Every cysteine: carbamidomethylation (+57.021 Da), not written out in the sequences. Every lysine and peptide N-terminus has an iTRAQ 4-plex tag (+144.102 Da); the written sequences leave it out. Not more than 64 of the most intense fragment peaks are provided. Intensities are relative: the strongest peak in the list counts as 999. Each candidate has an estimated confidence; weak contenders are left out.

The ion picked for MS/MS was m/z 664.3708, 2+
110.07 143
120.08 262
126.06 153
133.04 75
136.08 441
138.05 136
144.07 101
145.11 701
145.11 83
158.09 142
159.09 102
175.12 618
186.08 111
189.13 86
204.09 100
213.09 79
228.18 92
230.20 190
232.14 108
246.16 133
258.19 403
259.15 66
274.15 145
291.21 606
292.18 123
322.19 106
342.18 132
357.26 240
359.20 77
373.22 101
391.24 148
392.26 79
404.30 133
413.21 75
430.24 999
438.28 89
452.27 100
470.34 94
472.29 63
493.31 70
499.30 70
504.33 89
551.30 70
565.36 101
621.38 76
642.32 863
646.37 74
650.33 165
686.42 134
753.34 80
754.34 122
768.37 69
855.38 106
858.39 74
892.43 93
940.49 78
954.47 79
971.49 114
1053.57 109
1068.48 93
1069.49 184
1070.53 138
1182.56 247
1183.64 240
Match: LVLTDPDAPSR, 0.99
Modified residues: only the fixed ones | Elemental formula: C55[13C]3H98N15[15N]O19 | Matched intensity: 45% | Backbone bonds with an ion: 7 of 10 | Source protein: Phosphatidylethanolamine-binding protein 1 (Pebp1, P70296) | Protein's organism: Mus musculus | Precursor neutral mass: 1326.727 Da | Residues whose order the peaks leave open: T4-D5, P6-D7, P9-S10
Marked peaks:
430.24: y4+
642.32: y6+
145.11: cleaved tag
175.12: y1+
258.19: b1+
357.26: b2+
230.20: a1+
158.09: y1-NH3+
1070.53: y10+
686.42: b5+
342.18: y3-NH3+
971.49: y9+
470.34: b3+
359.20: y3+
413.21: y4-NH3+
858.39: y8+

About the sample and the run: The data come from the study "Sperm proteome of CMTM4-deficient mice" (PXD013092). Organism of origin: Mus musculus. Sample details: material: sperm; itraq mix: Cmtm4 knockout and wild type. Proteolysis was carried out with trypsin. The data come from Q Exactive.